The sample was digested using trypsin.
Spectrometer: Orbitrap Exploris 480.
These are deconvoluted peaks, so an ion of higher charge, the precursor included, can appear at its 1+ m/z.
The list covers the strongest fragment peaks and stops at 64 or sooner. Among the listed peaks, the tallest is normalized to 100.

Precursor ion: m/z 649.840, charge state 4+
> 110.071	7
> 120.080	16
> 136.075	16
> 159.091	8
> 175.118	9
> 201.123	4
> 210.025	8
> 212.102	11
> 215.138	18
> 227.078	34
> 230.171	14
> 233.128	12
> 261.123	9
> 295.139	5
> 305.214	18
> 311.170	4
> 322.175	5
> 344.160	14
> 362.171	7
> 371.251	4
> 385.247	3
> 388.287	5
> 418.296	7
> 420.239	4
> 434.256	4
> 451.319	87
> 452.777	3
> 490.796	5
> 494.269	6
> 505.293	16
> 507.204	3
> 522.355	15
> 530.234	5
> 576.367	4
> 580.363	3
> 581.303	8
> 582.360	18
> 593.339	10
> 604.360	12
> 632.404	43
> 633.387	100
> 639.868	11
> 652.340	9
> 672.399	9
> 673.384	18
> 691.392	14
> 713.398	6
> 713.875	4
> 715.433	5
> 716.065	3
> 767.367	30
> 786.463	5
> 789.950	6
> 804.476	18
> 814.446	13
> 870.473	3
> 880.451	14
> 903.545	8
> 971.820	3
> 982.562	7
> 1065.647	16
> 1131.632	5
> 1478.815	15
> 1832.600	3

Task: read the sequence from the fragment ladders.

Charge 4+ and m/z 649.840 put the neutral mass of the precursor at 2595.331 Da.

Series: y; read from: C-terminus; start: water plus a proton (19.018):
y1 175.118: +156.100 = R
y(n) 494.269: +319.151 = a gap that could be R + Y
y(n) 581.303: +87.034 = S
y(n) 652.340: +71.037 = A
y(n) 767.367: +115.027 = D
y(n) 880.451: +113.084 = L/I
Last y ion to MH+: 1715.89 = residues not identified by this step

b series from the N-terminal end, starting value H+ (1.007):
b1 434.256: +433.249 = E with the terminal +304.21
b2 505.293: +71.037 = A
b3 604.360: +99.067 = V
b4 691.392: +87.032 = S
b5 804.476: +113.084 = L/I
b6 903.545: +99.069 = V
b8 1131.632: +228.087 = a gap that could be M + P, or N + N

b 1131.632 plus y 880.451 differs from the neutral mass plus two protons by 585.26 = residues not identified by this step

Reading, N- to C-terminus: (tmtpro)-EAVSLV{228.087}{585.26}LDAS{319.151}R (unresolved stretches are given as masses). Any L could be I.

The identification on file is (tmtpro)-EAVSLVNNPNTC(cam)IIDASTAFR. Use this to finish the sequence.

228.087 = NN (calculated 228.086)
585.26 = PNTC(cam)I (calculated 585.258)
319.151 = TAF (calculated 319.153)
Calculated mass 2595.329 Da; observed 2595.331 Da.

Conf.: 0.99
Ions assigned: y1 175.118; y4 494.269; y5 581.303; y6 652.340; y7 767.367; y8 880.451; b1 434.256; b2 505.293; b3 604.360; b4 691.392; b5 804.476; b6 903.545; b8 1131.632; b4-H2O 673.384; b5-H2O 786.463; a3 576.367; immonium F 120.080; whole tag 305.214